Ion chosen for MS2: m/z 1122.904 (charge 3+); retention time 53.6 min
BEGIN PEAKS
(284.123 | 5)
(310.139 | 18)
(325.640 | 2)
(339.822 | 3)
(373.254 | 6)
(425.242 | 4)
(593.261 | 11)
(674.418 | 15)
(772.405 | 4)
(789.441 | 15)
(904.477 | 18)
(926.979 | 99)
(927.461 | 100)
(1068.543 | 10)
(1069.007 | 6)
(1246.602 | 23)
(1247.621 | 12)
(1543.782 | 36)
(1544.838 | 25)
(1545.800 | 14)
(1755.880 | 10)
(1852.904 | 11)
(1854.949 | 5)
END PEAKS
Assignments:
* 373.254 = y3+
* 674.418 = y6+
* 789.441 = y7+
* 904.477 = y8+
* 1543.782 = y14+
* 772.405 = y14++
* 1755.880 = y16+
* 1852.904 = y17+
* 926.979 = y17++
* 1068.543 = y20++
* 425.242 = b4-NH3+
* 284.123 = internal APD
* 310.139 = internal PPD
* 593.261 = internal PDAPPD
Assignment: QSLILSTSQTTAPDAPPDPTVDQVDDTSIVVR 90%
Theoretical neutral mass: 3365.6838 Da
Share of listed intensity explained: 58%
Backbone bonds with an ion: 8 of 31
Observed mass: 3365.690 Da

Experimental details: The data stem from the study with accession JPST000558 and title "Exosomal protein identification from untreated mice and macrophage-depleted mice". Source species: Mus musculus. Conditions of this sample: material: plasma-derived exosomes; treatment: macrophage depletion. Peptides were generated by digestion with trypsin. Tandem mass spectra were obtained on Q Exactive.